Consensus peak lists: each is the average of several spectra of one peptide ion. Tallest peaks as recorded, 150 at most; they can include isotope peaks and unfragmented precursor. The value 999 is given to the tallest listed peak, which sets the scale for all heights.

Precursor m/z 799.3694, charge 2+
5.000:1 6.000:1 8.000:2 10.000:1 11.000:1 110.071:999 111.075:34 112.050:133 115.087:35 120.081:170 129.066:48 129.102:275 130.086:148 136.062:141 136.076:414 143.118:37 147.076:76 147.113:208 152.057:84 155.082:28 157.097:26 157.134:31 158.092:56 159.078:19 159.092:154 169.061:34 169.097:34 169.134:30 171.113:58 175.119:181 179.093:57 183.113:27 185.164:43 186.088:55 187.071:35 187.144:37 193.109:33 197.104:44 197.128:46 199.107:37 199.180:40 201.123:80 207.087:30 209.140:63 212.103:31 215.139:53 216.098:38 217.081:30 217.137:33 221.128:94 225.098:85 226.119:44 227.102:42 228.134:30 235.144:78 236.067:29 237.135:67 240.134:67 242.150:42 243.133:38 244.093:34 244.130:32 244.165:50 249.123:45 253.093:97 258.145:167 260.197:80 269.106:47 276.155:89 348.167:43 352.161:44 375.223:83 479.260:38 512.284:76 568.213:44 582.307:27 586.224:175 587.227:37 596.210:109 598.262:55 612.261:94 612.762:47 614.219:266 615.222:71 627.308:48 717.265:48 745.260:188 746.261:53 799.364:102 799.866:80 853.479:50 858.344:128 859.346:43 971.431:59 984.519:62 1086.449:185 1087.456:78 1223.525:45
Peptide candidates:
1) Q[-17.0265]DYSHMLIDHVEK	0.99
Modifications: cyclisation to pyroglutamate on Q1 | Calculated mass: 1596.7242 Da | Matched intensity: 63% | Residues whose order the peaks leave open: Q1-H5
Fragment annotation: 110.071 = imm(H) | 111.075 = imm(H) 13C | 129.102 = y1-H2O | 130.086 = y1-NH3 | 136.076 = imm(Y) | 147.113 = y1 | 197.104 = int(SH-CO) | 207.087 = int(SH-H2O) | 209.140 = int(HV-CO) | 225.098 = int(SH) | 237.135 = int(HV) | 253.093 = int(DH) | 258.145 = y2-H2O | 269.106 = int(HM) | 276.155 = y2 | 352.161 = int(DHV) | 375.223 = y3 | 479.260 = int(LIDH) | 512.284 = y4 | 586.224 = a5 | 587.227 = a5 13C | 596.210 = b5-H2O | 612.261 = b10++ | 612.762 = b10++ 13C | 614.219 = b5 | 615.222 = b5 13C | 627.308 = y5 | 717.265 = a6 | 745.260 = b6 | 746.261 = b6 13C | 799.364 = precursor++ | 799.866 = precursor++ 13C | 853.479 = y7 | 858.344 = b7 | 859.346 = b7 13C | 971.431 = b8 | 984.519 = y8 | 1086.449 = b9 | 1087.456 = b9 13C | 1223.525 = b10

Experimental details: Material from Escherichia coli was analysed. Fragmentation type: HCD.